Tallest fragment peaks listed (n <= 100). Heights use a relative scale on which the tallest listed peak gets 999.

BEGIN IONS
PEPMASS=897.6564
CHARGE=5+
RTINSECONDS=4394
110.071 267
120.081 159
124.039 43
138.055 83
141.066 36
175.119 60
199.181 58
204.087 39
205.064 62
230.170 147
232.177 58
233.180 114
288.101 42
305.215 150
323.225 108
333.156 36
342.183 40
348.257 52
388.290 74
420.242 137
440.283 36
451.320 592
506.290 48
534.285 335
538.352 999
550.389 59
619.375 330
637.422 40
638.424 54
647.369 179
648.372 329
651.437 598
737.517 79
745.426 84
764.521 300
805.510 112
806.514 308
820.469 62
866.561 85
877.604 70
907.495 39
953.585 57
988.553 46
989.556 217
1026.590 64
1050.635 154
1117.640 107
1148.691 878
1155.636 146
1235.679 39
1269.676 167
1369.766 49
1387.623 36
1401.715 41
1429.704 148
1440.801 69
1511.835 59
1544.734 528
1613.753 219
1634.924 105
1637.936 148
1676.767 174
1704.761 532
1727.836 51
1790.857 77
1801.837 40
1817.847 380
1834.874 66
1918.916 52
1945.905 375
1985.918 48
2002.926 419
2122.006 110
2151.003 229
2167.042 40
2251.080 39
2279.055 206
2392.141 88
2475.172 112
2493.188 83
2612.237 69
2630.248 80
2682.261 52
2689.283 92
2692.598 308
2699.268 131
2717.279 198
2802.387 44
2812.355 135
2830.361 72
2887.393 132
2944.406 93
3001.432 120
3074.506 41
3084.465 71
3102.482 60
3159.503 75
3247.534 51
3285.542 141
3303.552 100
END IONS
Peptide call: [TMTpro]-K[TMTpro]EC[Carbamidomethyl]ENC[Carbamidomethyl]DC[Carbamidomethyl]LQGFQLTHSLGGGTGSGM[Oxidation]GTLLISK[TMTpro] [0.98]
Elemental formula: C170[13C]21H314N46[15N]6O62S4; Theoretical neutral mass: 4483.2426 Da; Bonds covered: 16 of 32; Order taken from the database: F12-T28
Peak annotations:
451.320 → y(1)
538.352 → y(2)
651.437 → y(3)
764.521 → y(4)
877.604 → y(5)
737.517 → b(1)
866.561 → b(2)
1026.590 → b(3)
1155.636 → b(4)
1269.676 → b(5)
1429.704 → b(6)
1544.734 → b(7)
1704.761 → b(8)
1817.847 → b(9)
1945.905 → b(10)
2002.926 → b(11)
1985.918 → b(11)-NH3
2475.172 → b(15)-NH3
2612.237 → b(16)-NH3
2699.268 → b(17)-NH3
2812.355 → b(18)-NH3
3084.465 → b(22)-NH3
3285.542 → b(25)-NH3
1401.715 → a(6)
1676.767 → a(8)
205.064 → int. GM[Oxidation]
333.156 → int. QGF
110.071 → immonium H
120.081 → immonium F
305.215 → cleaved tag

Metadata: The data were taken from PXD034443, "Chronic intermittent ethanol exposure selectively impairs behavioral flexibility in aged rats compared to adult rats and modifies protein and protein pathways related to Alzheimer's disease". The sample analysed here came from Rattus norvegicus. Sample conditions: material: hippocampus; time: aged (70 weeks old at start); tmt mix: ethanol gavage and water gavage rats; fraction: 9. The digestion used trypsin. Mass spectrometer: Q Exactive HF.